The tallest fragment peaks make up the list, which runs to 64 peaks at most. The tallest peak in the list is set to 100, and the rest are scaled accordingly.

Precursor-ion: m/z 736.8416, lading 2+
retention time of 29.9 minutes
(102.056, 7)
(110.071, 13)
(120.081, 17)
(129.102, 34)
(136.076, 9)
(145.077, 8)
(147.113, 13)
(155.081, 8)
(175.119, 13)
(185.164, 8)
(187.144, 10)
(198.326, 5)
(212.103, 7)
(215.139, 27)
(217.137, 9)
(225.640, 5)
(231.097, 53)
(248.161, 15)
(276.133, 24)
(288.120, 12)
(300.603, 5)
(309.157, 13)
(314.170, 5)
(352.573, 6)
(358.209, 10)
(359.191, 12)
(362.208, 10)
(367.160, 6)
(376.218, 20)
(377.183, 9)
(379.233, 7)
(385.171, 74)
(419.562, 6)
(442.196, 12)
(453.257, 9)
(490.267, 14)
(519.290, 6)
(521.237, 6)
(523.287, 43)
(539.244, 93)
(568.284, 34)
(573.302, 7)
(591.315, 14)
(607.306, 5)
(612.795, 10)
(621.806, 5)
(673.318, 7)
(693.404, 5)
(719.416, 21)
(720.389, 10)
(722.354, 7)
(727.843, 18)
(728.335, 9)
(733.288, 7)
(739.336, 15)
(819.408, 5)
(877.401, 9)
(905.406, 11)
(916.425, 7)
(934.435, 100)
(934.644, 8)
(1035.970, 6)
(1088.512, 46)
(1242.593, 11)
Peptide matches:
1) AGPARDPGPDPGPGPD (confident)
Theoretical neutral mass: 1471.6692 Da
Mass error: -0.4 ppm
Share of listed intensity explained: 54%
Bond coverage: 9 of 15
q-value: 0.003
From protein: E3 ubiquitin-protein ligase TRIM65 (TRIM65, Q6PJ69)
Position in protein: 75-90
Organism: Homo sapiens
Termini: one end was not made by the enzyme
Assignments:
m/z 231.097: y2
m/z 288.120: y3
m/z 385.171: y4
m/z 442.196: y5
m/z 539.244: y6
m/z 905.406: y10
m/z 453.257: b5
m/z 568.284: b6
m/z 722.354: b8
m/z 819.408: b9
m/z 934.435: b10
m/z 1088.512: b12
m/z 1242.593: b14
m/z 621.806: b14++
m/z 367.160: y4-H2O
m/z 521.237: y6-H2O
m/z 916.425: b10-H2O
m/z 612.795: b14-H2O++
m/z 727.843: p-H2O++
m/z 728.335: p-NH3++
m/z 155.081: GP internal
m/z 212.103: GPG internal
m/z 309.157: PGPG internal

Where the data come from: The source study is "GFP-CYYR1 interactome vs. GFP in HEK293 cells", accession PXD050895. Origin (species): Homo sapiens. Recorded for this sample: strain: HEK293; material: cell lysate; extract: GFP-Trap affinity pull-down. Digestion enzyme: trypsin. Spectra were recorded on Q Exactive HF-X using HCD fragmentation.